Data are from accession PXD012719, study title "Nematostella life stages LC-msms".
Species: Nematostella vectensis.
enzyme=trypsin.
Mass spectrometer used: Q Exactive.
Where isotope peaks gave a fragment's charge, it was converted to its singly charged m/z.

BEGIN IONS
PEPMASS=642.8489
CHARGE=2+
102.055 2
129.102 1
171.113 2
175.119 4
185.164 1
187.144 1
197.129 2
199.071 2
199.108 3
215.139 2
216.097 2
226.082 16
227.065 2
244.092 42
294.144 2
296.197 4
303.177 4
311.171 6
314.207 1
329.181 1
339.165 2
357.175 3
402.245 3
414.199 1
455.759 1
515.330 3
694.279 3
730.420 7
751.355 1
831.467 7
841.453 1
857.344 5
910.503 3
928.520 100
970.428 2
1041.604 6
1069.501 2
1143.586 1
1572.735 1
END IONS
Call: ENIPTSQLVQR
Est. probability: 99%
Not ruled out: none
Chemical formula: C54H93N17O19
Monoisotopic mass: 1283.6834 Da
Precursor error: -0.1 ppm
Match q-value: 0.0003
Organism: Nematostella vectensis
Measured neutral mass: 1283.683 Da
Order not shown by the fragments: E1-N2, S6-Q7
Explained peaks:
ion	m/z
a1	102.055
int PT-CO	171.113
y1	175.119
int PT	199.108
a2	216.097
b2-H2O	226.082
b2-NH3	227.065
b2	244.092
y2	303.177
a3	329.181
b3-H2O	339.165
b3	357.175
y3	402.245
int PTSQ	414.199
y8-H2O++	455.759
y4	515.330
y6	730.420
y7	831.467
y8-H2O	910.503
y8	928.520
y9	1041.604